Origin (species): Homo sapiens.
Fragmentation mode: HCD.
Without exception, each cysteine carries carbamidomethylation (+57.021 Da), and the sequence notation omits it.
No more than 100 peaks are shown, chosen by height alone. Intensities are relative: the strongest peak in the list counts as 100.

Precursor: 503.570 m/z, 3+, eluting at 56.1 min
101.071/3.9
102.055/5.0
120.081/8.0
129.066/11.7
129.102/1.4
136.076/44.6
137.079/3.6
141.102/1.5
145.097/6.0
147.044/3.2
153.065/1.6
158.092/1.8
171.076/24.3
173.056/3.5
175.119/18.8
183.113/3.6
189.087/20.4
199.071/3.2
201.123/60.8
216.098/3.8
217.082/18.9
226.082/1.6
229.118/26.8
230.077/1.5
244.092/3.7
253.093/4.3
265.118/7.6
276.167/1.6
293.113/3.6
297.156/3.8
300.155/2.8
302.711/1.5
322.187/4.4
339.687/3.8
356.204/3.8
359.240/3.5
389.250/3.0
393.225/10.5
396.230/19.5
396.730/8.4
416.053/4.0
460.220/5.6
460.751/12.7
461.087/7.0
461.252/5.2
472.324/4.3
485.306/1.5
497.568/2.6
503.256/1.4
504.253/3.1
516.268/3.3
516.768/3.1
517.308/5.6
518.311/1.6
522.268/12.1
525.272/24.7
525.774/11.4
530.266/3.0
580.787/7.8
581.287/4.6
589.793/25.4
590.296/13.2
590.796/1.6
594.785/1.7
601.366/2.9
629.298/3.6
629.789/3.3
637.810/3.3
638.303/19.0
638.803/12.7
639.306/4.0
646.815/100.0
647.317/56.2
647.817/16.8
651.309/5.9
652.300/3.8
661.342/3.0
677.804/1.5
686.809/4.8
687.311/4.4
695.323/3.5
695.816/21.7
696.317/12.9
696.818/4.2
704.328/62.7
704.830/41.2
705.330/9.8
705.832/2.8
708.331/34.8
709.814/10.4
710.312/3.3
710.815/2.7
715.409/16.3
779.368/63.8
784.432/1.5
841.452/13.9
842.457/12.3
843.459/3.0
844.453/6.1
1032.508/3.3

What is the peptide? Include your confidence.
1. TDNEEEIREAFR, high

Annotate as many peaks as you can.
175.119 (y1), 322.187 (y2), 393.225 (y3), 522.268 (y4), 339.687 (y5(2+)), 396.230 (y6(2+)), 460.751 (y7(2+)), 525.272 (y8(2+)), 589.793 (y9(2+)), 646.815 (y10(2+)), 704.328 (y11(2+)), 217.082 (b2), 158.092 (y1-17), 504.253 (y4-18), 661.342 (y5-17), 1032.508 (y8-17), 516.268 (y8-18(2+)), 580.787 (y9-18(2+)), 637.810 (y10-18(2+)), 638.303 (y10-17(2+)), 695.323 (y11-18(2+)), 695.816 (y11-17(2+)), 199.071 (b2-18), 189.087 (a2), 497.568 (precursor-18(3+)), 216.098 (int. NE-28), 226.082 (int. NE-18), 230.077 (int. DN), 244.092 (int. NE), 102.055 (imm. E), 120.081 (imm. F), 396.730 (y6(2+)+i), 461.252 (y7(2+)+i), 516.768 (y8-18(2+)+i), 525.774 (y8(2+)+i), 581.287 (y9-18(2+)+i), 590.296 (y9(2+)+i), 590.796 (y9(2+)+2i), 638.803 (y10-17(2+)+i), 639.306 (y10-17(2+)+2i), 647.317 (y10(2+)+i), 647.817 (y10(2+)+2i), 696.317 (y11-17(2+)+i), 696.818 (y11-17(2+)+2i), 704.830 (y11(2+)+i), 705.330 (y11(2+)+2i), 705.832 (y11(2+)+3i)

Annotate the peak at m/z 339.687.
m/z 339.687 is assigned as y5(2+), that is, the last 5 residues (REAFR), charge 2+.

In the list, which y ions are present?
y1, y2, y3, y4, y5, y6, y7, y8, y9, y10 and y11.